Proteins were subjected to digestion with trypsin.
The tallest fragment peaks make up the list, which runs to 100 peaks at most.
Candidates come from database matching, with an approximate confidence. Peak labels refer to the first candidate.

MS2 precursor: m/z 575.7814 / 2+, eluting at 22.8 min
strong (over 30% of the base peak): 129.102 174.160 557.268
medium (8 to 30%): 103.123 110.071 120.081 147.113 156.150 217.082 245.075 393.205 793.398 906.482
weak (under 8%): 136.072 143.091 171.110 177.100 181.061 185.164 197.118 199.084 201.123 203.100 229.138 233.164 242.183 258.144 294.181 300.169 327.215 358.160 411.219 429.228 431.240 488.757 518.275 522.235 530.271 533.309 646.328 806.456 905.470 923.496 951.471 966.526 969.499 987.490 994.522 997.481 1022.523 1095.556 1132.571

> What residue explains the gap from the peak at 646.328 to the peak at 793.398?
That is a gap of 147.070, so it matches phenylalanine (F) (residue mass 147.068).

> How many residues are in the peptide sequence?
9 residues in total.

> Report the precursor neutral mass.
From (m/z − 1.00728) × 2 we get 1149.548 Da.

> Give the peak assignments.
y(1) (147.11), y(2) (294.18), y(3) (431.24), y(4) (518.28), y(5) (646.33), y(6) (793.40), y(7) (906.48), b(2) (245.08), b(3) (358.16), y(1)-H2O (129.10), a(2) (217.08), imm(H) (110.07), imm(F) (120.08)

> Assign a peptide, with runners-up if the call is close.
DELFQSHFK
Est. probability: 0.99